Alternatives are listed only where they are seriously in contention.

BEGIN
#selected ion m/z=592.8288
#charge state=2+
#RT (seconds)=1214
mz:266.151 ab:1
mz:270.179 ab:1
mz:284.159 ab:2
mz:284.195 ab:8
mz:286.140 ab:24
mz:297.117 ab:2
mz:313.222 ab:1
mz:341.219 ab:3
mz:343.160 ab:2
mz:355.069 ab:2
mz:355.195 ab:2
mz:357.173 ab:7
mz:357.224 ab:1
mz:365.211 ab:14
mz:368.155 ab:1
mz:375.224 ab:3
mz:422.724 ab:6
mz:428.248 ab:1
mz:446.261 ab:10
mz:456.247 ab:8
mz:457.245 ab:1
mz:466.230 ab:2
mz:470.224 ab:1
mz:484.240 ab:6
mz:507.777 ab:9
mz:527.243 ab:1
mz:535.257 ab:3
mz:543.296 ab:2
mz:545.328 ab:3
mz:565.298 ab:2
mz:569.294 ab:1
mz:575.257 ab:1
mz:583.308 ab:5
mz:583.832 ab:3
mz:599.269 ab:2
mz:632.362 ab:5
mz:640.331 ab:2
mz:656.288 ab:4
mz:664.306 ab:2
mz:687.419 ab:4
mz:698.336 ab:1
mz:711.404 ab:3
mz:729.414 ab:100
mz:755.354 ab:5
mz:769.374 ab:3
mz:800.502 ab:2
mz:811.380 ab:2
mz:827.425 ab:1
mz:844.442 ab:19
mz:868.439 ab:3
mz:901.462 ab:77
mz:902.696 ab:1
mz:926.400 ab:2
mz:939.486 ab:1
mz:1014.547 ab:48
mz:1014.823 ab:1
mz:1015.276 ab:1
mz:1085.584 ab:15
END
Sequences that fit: {"VALGDPSVAEVK": "99%"}
Mods: none
Molecular formula: C52H89N13O18
Theoretical neutral mass: 1183.6449 Da
Mass error: -1.5 ppm
Intensity explained: 85%
Bonds covered: 10 of 11
Protein match: Protein transporter, outer bacterial membrane secretin (Secretin) family (MXAN_3106, Q1D7R4)
Species: Myxococcus xanthus
Stretches of unproven order: V11-K12
Fragment ions:
* 375.224 = y3
* 446.261 = y4
* 545.328 = y5
* 632.362 = y6
* 729.414 = y7
* 365.211 = y7^2
* 844.442 = y8
* 422.724 = y8^2
* 901.462 = y9
* 1014.547 = y10
* 507.777 = y10^2
* 1085.584 = y11
* 543.296 = y11^2
* 284.195 = b3
* 341.219 = b4
* 456.247 = b5
* 640.331 = b7
* 939.486 = b10
* 428.248 = y4-H2O
* 711.404 = y7-H2O
* 313.222 = a4
* 266.151 = int(PSV-H2O)
* 284.159 = int(PSV)
* 286.140 = int(LGD)
* 355.195 = int(PSVA)
* 484.240 = int(PSVAE)
* 583.308 = int(PSVAEV)

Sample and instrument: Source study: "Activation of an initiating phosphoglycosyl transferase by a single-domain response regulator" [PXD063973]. Source species: Myxococcus xanthus DK 1622. Conditions of this sample: strain: DK1622 background; material: cells. Proteins were subjected to digestion with trypsin. Spectra were recorded on Orbitrap Exploris 480 using HCD fragmentation.